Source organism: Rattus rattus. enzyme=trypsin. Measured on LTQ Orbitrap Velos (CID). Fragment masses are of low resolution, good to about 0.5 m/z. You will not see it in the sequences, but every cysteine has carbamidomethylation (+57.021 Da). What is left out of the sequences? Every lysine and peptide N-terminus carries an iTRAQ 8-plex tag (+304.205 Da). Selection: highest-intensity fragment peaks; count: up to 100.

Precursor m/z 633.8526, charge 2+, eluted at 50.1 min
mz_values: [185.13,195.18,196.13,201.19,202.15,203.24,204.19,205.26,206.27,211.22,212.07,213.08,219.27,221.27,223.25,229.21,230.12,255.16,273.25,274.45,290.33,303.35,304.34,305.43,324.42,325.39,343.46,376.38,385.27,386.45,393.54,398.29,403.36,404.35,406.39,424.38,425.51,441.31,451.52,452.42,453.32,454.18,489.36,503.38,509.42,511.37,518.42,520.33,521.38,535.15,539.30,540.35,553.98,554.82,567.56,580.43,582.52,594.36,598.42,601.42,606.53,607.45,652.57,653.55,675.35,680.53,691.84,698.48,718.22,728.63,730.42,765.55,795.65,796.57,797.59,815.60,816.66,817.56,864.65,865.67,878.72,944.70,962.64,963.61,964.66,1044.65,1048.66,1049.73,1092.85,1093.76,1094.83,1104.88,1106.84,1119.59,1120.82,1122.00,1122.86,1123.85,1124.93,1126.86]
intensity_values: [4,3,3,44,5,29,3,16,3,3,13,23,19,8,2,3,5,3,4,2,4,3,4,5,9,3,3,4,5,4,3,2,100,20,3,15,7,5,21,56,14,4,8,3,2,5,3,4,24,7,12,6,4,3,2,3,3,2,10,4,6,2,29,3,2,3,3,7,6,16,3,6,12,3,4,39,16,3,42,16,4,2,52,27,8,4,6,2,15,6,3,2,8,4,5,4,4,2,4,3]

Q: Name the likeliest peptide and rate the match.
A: FSIPDLDR
Chance of being right: 0.99
Competing matches: none

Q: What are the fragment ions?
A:
- y2, 290.33
- y3, 403.36
- y4, 518.42
- y6, 728.63
- y7, 815.60
- b1, 452.42
- b3, 652.57
- b5, 864.65
- b7, 1092.85
- y2-NH3, 273.25
- y5-NH3, 598.42
- y7-H2O, 797.59
- b2-H2O, 521.38
- a1, 424.38
- y3 13C, 404.35
- b1 13C, 453.32
- b3 13C, 653.55
- y7 13C, 816.66
- b5 13C, 865.67
- b7 13C, 1093.76

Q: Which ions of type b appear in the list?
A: b1, b3, b5 and b7.

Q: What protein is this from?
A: Protein DPCD (Dpcd, Q6AYM4, Rattus norvegicus), residues 140 to 147.